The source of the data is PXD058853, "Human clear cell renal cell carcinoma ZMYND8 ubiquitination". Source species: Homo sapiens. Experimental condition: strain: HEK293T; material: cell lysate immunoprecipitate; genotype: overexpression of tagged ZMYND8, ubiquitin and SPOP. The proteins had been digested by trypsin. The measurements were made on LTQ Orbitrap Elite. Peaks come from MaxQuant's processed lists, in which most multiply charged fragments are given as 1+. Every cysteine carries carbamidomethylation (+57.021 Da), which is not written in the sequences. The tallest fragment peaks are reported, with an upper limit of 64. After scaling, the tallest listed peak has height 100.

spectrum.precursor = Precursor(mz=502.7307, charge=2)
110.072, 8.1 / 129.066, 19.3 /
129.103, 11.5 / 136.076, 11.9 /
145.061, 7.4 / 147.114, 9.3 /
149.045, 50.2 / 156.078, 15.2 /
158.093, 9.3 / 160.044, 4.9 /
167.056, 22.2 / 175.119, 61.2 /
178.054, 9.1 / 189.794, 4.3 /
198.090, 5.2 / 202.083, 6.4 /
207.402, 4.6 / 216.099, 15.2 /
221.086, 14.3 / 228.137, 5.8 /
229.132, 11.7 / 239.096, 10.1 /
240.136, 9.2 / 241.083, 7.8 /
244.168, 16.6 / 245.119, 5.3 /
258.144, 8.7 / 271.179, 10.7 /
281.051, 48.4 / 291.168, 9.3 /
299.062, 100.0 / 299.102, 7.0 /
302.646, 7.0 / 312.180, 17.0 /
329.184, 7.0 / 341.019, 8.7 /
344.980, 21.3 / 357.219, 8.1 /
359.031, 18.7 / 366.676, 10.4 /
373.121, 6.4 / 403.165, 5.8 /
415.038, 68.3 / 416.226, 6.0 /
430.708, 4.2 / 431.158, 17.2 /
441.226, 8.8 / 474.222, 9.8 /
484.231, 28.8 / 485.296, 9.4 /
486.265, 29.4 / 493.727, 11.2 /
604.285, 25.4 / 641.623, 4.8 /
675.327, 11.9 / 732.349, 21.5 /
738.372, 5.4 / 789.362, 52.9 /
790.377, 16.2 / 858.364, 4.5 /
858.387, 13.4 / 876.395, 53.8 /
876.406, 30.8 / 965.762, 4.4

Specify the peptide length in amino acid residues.
Its length is 10 residues.

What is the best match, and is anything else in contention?
GASGGAYEHR, high

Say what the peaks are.
- imm H, 110.072
- b2, 129.066
- imm Y, 136.076
- y1-NH3, 158.093
- y1, 175.119
- b3-H2O, 198.090
- internal SGG, 202.083
- b3, 216.099
- y2, 312.180
- y6(2+), 366.676
- y3, 441.226
- y9(2+), 474.222
- parent-H2O(2+), 493.727
- y4, 604.285
- y5, 675.327
- y6, 732.349
- y7, 789.362
- y8-H2O, 858.387
- y8, 876.395